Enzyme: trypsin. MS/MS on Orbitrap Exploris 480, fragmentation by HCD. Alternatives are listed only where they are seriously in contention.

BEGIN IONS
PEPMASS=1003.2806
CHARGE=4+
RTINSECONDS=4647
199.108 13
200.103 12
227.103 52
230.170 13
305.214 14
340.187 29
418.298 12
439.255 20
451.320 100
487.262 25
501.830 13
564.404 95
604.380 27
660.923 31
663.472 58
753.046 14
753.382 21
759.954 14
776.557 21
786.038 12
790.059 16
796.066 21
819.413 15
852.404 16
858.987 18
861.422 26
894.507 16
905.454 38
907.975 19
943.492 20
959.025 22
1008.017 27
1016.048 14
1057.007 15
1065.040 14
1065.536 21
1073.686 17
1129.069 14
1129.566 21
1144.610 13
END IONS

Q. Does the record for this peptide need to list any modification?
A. Yes, the following: a TMTpro tag on the N-terminus, a TMTpro tag on K2, phosphorylation on S7, phosphorylation on S9 and a TMTpro tag on K28.

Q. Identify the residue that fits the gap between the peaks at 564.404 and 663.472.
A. Difference 99.068, in line with valine (V) (residue mass 99.068).

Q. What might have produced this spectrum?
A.
* [TMTpro]-IK[TMTpro]EEVLS[Phospho]ES[Phospho]EAENQQAGAAALAPEIVIK[TMTpro] - secure

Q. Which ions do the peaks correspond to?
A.
mz,ion
451.320,y1
564.404,y2
663.472,y3
776.557,y4
501.830,y6^2
1073.686,y7
418.298,b1
604.380,b5^2
660.923,b6^2
1057.007,b12^2
759.954,b8-H3PO4^2
907.975,b10-H3PO4^2
943.492,b11-H3PO4^2
1008.017,b12-H3PO4^2
1065.040,b13-H3PO4^2
1129.069,b14-H3PO4^2
199.108,internal PE-CO
200.103,internal QA
227.103,internal PE
340.187,internal PEI
439.255,internal PEIV
305.214,tag ion
1065.536,b13-H3PO4^2+i
1129.566,b14-H3PO4^2+i

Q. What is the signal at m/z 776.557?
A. The ion at m/z 776.557 is y4, corresponding to the last 4 residues (IVIK), charge 1+.

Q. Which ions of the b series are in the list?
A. b1, b5, b6 and b12.

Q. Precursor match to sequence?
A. Compared with the calculated m/z (1003.2794), the error amounts to +1.2 ppm.

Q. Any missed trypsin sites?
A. Missed cleavages: 1; C-terminal to K2.